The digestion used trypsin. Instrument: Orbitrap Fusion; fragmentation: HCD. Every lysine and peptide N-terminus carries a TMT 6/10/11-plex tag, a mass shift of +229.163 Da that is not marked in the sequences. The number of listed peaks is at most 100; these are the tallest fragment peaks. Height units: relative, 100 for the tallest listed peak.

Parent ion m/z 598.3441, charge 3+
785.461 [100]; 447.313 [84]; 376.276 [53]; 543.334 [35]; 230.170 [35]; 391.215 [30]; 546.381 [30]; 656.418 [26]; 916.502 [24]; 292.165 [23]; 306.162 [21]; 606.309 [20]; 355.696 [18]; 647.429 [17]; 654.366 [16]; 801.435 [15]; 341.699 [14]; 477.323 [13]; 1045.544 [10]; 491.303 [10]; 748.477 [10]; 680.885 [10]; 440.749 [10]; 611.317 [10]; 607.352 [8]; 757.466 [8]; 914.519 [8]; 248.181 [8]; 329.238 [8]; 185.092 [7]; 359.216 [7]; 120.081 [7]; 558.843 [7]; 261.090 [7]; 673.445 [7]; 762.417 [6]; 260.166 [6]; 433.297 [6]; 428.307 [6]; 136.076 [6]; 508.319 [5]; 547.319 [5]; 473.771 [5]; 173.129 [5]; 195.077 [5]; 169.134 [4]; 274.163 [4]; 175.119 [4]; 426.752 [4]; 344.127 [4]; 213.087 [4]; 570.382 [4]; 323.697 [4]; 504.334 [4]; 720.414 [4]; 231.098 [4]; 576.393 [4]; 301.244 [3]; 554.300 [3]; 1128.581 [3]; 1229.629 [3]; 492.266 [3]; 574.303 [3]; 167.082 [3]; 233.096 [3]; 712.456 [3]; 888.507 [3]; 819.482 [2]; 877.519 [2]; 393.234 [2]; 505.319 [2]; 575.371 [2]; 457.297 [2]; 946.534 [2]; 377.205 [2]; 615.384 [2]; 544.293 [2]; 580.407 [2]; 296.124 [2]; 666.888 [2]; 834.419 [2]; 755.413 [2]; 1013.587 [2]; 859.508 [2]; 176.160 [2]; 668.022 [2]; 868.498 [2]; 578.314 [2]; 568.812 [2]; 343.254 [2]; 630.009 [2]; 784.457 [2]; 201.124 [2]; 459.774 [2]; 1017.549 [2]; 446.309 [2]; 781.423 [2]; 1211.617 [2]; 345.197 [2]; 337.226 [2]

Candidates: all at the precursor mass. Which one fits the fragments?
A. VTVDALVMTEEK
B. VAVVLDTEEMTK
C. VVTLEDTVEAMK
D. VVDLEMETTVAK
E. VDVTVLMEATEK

Answer D: VVDLEMETTVAK. Matching the b and y ions to the spectrum gives 3 for A, 3 for B, 3 for C, 13 for D and 4 for E.

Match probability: 99%
Fragment matches: 173.129 is int(TV-CO), 201.124 is int(TV), 213.087 is int(ET-H2O), 230.170 is whole tag, 231.098 is int(ET), 233.096 is int(EM-CO), 261.090 is int(EM), 301.244 is a_1, 329.238 is b_1, 376.276 is y_1, 428.307 is b_2, 447.313 is y_2, 543.334 is b_3, 546.381 is y_3, 647.429 is y_4, 656.418 is b_4, 748.477 is y_5, 757.466 is a_5, 785.461 is b_5, 859.508 is y_6-H2O, 877.519 is y_6, 888.507 is a_6, 916.502 is b_6, 1017.549 is a_7, 1045.544 is b_7, 1128.581 is b_8-H2O, 1229.629 is b_9-H2O